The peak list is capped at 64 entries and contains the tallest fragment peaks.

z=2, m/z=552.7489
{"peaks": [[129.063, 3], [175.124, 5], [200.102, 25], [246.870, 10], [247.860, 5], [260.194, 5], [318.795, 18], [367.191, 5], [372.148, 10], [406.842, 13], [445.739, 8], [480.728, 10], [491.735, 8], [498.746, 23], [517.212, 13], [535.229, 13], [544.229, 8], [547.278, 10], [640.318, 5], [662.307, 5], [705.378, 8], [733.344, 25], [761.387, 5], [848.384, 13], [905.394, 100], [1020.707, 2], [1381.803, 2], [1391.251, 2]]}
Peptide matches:
#1 AQGDADSAVDR	0.99
Calculated mass: 1103.4843 Da | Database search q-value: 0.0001 | Source protein: 40S ribosomal protein S21 (CEY00_Acc25521, A0A2R6PNX9) | Position in protein: 60-70 | Neutral mass: 1103.483 Da | Residues the ladder does not order: A1-Q2, S7-R11
Labelled peaks:
200.102 b2
372.148 b4
544.229 prec-NH3++
547.278 y5
662.307 y6
733.344 y7
848.384 y8
905.394 y9

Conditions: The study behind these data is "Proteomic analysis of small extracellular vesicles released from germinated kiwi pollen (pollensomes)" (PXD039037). The sample under study is from Actinidia chinensis. The sample: material: extracellular vesicles from pollen; treatment: germinated pollen; medium: germination medium (10% sucrose, boric acid, calcium nitrate). Digestion enzyme: trypsin. The instrument was TripleTOF 6600.